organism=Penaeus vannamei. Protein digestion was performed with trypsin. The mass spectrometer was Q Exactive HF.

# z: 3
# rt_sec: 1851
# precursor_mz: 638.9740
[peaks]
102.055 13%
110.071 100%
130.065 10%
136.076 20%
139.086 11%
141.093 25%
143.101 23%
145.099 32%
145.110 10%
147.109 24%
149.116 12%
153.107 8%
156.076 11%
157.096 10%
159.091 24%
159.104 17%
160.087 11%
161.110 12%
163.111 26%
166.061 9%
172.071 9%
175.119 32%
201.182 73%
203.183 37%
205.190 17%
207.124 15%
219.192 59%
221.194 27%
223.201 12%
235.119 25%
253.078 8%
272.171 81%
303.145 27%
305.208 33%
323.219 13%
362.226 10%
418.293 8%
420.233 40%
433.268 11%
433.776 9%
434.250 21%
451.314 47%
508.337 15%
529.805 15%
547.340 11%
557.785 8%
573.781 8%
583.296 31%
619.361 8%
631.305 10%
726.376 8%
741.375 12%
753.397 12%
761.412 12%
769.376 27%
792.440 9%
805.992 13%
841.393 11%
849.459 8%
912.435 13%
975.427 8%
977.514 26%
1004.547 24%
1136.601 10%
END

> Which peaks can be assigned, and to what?
451.31 y1 | 726.38 y3 | 841.39 y4 | 912.44 y5 | 573.78 y7(2+) | 420.23 b1 | 583.30 b2 | 769.38 b3 | 741.38 a3 | 110.07 immonium H | 136.08 immonium Y | 159.09 immonium W | 305.21 whole tag

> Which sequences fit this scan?
(itraq8)-DYWPHADC(cam)DK(itraq8) (firm)